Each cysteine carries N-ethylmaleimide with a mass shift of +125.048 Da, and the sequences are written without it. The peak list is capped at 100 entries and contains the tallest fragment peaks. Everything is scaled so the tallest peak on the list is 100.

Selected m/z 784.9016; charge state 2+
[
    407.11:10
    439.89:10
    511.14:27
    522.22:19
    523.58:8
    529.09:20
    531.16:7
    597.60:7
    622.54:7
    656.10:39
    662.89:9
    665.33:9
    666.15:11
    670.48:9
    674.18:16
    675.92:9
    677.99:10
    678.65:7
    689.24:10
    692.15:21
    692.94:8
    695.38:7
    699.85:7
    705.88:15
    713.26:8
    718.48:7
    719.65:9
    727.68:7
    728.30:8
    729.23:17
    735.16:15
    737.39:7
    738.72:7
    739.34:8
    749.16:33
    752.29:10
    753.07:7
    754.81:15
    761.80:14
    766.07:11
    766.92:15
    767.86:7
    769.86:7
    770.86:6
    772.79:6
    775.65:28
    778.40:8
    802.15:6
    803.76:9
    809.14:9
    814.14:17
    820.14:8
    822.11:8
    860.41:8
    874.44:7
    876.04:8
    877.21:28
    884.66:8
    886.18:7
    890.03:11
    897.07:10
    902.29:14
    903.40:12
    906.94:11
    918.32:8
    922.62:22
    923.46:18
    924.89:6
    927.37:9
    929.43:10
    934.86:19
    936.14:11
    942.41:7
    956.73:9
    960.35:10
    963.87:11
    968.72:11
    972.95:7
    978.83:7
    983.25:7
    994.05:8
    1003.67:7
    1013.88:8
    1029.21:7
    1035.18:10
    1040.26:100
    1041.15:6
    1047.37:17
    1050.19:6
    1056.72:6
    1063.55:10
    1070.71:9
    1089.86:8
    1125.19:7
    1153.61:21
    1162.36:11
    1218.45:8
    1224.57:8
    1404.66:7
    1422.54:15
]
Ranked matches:
1. GTADAIYQNLDFLK (confident)
Calculated monoisotopic mass: 1567.7882 Da
Share of listed intensity explained: 37%
Bonds covered: 10 of 13
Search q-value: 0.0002
Residues the ladder does not order: G1-T2, N9-L10, F12-L13
Explained peaks: 407.11 -> y3; 511.14 -> b6-H2O; 522.22 -> y4; 529.09 -> b6; 670.48 -> y11 2+; 674.18 -> b7-H2O; 692.15 -> b7; 705.88 -> y12 2+; 749.16 -> y6; 775.65 -> prec-H2O 2+; 802.15 -> b8-H2O; 820.14 -> b8; 860.41 -> y7-NH3; 877.21 -> y7; 1029.21 -> b10-H2O; 1040.26 -> y8; 1041.15 -> y8 isotope; 1047.37 -> b10; 1153.61 -> y9; 1162.36 -> b11; 1224.57 -> y10; 1404.66 -> b13-H2O; 1422.54 -> b13

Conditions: The proteins were cleaved with trypsin. The instrument in this experiment was Orbitrap Fusion Lumos; ions were fragmented by CID. Fragment masses are of low resolution, good to about 0.5 m/z.